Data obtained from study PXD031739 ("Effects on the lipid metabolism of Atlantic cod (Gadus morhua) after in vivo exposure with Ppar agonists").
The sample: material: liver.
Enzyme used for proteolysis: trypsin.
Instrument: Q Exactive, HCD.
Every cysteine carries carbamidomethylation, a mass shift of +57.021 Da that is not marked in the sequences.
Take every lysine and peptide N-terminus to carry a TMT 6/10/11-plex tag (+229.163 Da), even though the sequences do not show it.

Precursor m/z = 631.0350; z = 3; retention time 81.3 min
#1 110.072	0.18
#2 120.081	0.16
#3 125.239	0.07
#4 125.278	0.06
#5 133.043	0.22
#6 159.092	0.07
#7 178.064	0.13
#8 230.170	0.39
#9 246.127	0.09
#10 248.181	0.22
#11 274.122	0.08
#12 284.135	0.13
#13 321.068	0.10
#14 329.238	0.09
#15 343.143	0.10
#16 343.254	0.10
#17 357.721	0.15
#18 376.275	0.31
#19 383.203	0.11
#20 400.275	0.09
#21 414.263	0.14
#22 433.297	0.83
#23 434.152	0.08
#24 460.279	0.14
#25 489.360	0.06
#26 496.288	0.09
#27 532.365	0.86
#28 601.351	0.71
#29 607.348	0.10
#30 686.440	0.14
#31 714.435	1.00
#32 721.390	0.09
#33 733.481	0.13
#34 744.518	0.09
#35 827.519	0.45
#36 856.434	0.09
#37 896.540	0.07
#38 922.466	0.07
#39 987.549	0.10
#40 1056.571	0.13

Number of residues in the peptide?
It has 13 residues.

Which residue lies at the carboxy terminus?
Residue: lysine (K).

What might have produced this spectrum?
AVSNIICCLVVGK
Conf.: 98%

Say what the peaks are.
b5 714.435, y3 532.365, y2 433.297, b4 601.351, b6 827.519, tag ion 230.170, y1 376.275, imm(C(cam)) 133.043, a5 686.440, CC internal 321.068, b7 987.549, IC-CO internal 246.127, y5 744.518, b2 400.275, ICC internal 434.152, IC internal 274.122

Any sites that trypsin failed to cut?
Zero missed sites.

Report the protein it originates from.
Uncharacterized protein (A0A8C5AD05), residues 256 to 268; number of other genes with the same peptide: 7.

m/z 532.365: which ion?
m/z 532.365 corresponds to y3, i.e. the last 3 residues (VGK), charge 1+.